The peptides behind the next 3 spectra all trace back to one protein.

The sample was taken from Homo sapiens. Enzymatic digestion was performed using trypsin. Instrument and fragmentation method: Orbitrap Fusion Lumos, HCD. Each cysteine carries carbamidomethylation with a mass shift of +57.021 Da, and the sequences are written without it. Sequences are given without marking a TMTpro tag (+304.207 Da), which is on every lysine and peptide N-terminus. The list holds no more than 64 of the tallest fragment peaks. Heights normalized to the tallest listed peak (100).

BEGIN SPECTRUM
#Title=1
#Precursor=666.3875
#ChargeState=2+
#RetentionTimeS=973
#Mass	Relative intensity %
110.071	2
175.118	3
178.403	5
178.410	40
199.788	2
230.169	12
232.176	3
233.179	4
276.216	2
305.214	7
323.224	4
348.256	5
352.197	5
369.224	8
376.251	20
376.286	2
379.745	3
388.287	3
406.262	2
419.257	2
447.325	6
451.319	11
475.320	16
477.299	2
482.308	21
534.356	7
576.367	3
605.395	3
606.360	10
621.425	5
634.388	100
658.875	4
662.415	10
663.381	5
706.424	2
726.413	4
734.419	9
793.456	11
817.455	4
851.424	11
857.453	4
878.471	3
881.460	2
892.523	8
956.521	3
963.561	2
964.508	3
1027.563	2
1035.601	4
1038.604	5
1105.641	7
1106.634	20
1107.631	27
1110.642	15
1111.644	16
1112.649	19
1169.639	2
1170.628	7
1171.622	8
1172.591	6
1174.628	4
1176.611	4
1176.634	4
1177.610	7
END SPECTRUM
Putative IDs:
1. AVMGAM(ox)K, 99%
Peak annotations: y1 at 451.319; y4 at 726.413; y5 at 857.453; y6 at 956.521; b1 at 376.251; b2 at 475.320; b3 at 606.360; b4 at 663.381; b5 at 734.419; b6 at 881.460; y2-CH4SO at 534.356; y3-CH4SO at 605.395; y4-CH4SO at 662.415; y5-CH4SO at 793.456; y6-CH4SO at 892.523; b6-CH4SO at 817.455; a1 at 348.256; a2 at 447.325; a5 at 706.424; p-CH4SO++ at 634.388; whole tag at 305.214

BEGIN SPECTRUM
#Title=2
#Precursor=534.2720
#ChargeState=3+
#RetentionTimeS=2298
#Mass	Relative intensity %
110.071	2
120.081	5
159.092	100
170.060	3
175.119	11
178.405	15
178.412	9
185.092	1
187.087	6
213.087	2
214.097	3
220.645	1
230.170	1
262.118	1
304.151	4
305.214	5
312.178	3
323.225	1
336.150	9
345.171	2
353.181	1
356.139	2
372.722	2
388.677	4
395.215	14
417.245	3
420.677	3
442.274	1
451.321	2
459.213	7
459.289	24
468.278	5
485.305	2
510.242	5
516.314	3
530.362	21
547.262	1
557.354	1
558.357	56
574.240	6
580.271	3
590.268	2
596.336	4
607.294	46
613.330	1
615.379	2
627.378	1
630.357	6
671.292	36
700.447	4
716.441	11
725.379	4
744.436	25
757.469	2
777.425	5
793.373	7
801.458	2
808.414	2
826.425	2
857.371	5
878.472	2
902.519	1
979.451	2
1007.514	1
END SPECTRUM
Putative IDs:
1. PGVWWPDM(ox)HR, 99%
Peak annotations: y1 at 175.119; y2 at 312.178; y3 at 459.213; y4 at 574.240; y5 at 671.292; y5++ at 336.150; y6 at 857.371; b2 at 459.289; b3 at 558.357; b4 at 744.436; y3-CH4SO at 395.215; y4-CH4SO at 510.242; y5-CH4SO at 607.294; y5-CH4SO++ at 304.151; y6-CH4SO at 793.373; y6-NH3++ at 420.677; y7-CH4SO at 979.451; a3 at 530.362; a4 at 716.441; int(PD-CO) at 185.092; int(PD) at 213.087; immonium H at 110.071; immonium W at 159.092; whole tag at 305.214

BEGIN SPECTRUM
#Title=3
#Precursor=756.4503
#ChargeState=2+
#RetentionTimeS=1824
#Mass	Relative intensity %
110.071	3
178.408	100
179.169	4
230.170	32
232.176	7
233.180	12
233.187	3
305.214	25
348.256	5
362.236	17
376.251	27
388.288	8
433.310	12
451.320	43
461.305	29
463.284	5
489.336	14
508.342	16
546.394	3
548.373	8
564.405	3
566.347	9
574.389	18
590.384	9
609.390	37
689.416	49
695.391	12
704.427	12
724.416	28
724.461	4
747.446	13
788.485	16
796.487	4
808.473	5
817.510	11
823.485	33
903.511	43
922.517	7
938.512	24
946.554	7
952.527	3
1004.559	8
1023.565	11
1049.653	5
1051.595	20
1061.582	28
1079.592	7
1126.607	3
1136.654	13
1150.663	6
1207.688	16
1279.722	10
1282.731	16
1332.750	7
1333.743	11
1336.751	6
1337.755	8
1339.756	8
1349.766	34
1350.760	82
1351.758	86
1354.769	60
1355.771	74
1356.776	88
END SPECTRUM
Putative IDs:
1. GVIDVDTGK, 99%
Peak annotations: y1 at 451.320; y2 at 508.342; y3 at 609.390; y4 at 724.416; y5 at 823.485; y6 at 938.512; y7 at 1051.595; y8 at 1150.663; b1 at 362.236; b2 at 461.305; b3 at 574.389; b4 at 689.416; b5 at 788.485; b6 at 903.511; b7 at 1004.559; b8 at 1061.582; a2 at 433.310; a3 at 546.394; p-H2O++ at 747.446; whole tag at 305.214

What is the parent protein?
Xaa-Pro dipeptidase (PEPD, P12955).

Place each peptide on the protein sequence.
GVIDVDTGK (84-92), AVMGAMK (315-321), PGVWWPDMHR (322-331).

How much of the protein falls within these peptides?
Residue count: 26 covered of 493 total (5%).